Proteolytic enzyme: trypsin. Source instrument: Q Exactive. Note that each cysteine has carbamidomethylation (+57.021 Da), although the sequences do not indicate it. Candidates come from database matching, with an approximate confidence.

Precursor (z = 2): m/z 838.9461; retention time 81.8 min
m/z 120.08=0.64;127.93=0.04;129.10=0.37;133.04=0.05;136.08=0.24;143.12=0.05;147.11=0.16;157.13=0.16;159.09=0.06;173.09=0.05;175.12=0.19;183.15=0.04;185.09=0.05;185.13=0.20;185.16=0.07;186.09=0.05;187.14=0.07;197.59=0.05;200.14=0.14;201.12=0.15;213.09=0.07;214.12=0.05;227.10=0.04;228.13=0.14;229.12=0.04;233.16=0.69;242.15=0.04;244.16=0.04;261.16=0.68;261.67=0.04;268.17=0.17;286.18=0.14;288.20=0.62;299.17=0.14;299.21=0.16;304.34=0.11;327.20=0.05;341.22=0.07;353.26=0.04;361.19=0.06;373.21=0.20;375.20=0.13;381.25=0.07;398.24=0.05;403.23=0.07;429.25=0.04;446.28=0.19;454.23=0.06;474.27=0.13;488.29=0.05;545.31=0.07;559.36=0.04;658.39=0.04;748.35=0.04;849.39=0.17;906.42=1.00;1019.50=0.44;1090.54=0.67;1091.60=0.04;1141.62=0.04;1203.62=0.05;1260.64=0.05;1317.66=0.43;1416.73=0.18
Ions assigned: 175.12 is y1 +R | 288.20 is y2 +L | 403.23 is y3 +D | 748.35 is y6 +TED | 849.39 is y7 +T | 906.42 is y8 +G | 1019.50 is y9 +I | 1090.54 is y10 +A | 1203.62 is y11 +I | 1260.64 is y12 +G | 1317.66 is y13 +G | 1416.73 is y14 +V | 261.16 is b2 +IF | 474.27 is b5 +VGG | 658.39 is b7 +IA | 1141.62 is b12-H2O | 233.16 is a2 | 446.28 is a5 | 157.13 is internal IA-CO | 185.13 is internal IA | 201.12 is internal DL-CO | 214.12 is internal VGG | 228.13 is internal GGI | 229.12 is internal DL | 242.15 is internal GIA | 299.17 is internal GGIA | 327.20 is internal VGGI | 361.19 is internal FVGG | 373.21 is internal IGTT | 120.08 is imm F
Best match: IFVGGIAIGTTEDDLR - high
Modified residues: none
Formula: C74H121N19O25
Calculated mass: 1675.8781 Da
Intensity explained: 72%
Backbone bonds with an ion: 12 of 15
Order taken from the database: I1-F2, T11-D13